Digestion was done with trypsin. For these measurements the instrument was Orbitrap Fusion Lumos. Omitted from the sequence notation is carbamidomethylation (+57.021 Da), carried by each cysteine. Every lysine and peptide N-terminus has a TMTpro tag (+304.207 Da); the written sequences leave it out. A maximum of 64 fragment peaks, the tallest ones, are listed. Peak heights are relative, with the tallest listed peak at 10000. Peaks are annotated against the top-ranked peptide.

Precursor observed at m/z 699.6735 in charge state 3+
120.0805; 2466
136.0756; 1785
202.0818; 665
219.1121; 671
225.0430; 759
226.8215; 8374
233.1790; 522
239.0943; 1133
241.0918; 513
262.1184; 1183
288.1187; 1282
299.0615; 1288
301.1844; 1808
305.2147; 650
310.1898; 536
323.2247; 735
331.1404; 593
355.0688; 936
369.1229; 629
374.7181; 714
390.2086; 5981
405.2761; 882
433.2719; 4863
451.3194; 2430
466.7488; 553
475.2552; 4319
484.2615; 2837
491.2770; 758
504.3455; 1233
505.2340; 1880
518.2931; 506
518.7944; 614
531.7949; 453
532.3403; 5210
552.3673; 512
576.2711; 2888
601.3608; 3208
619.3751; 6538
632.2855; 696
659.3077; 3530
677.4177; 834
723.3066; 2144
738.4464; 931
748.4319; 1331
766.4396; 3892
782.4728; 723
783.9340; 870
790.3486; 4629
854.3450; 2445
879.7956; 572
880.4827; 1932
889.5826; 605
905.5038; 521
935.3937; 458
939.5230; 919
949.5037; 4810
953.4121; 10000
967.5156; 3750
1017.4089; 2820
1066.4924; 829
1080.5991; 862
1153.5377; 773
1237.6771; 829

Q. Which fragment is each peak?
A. 120.0805 -> F immonium | 136.0756 -> Y immonium | 202.0818 -> int NS | 262.1184 -> int FN | 305.2147 -> cleaved tag | 390.2086 -> y4 | 405.2761 -> a1 | 433.2719 -> b1 | 504.3455 -> a2 | 505.2340 -> y5 | 532.3403 -> b2 | 576.2711 -> y6 | 601.3608 -> b3-H2O | 619.3751 -> b3 | 659.3077 -> y7-CH4SO | 723.3066 -> y7 | 738.4464 -> a4 | 748.4319 -> b4-H2O | 766.4396 -> b4 | 790.3486 -> y8-CH4SO | 854.3450 -> y8 | 880.4827 -> b5 | 939.5230 -> a6 | 949.5037 -> b6-H2O | 953.4121 -> y9-CH4SO | 967.5156 -> b6 | 1017.4089 -> y9 | 1066.4924 -> y10-CH4SO | 1080.5991 -> b7

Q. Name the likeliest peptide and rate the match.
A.
1) QVSFNSIYMM[Oxidation]ADSGAR - 95%

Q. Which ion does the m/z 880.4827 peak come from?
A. Ion: b5. m/z: 880.4827. Corresponds to the first 5 residues (QVSFN), charge 1+.

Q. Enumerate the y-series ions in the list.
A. y4, y5, y6, y7, y8 and y9.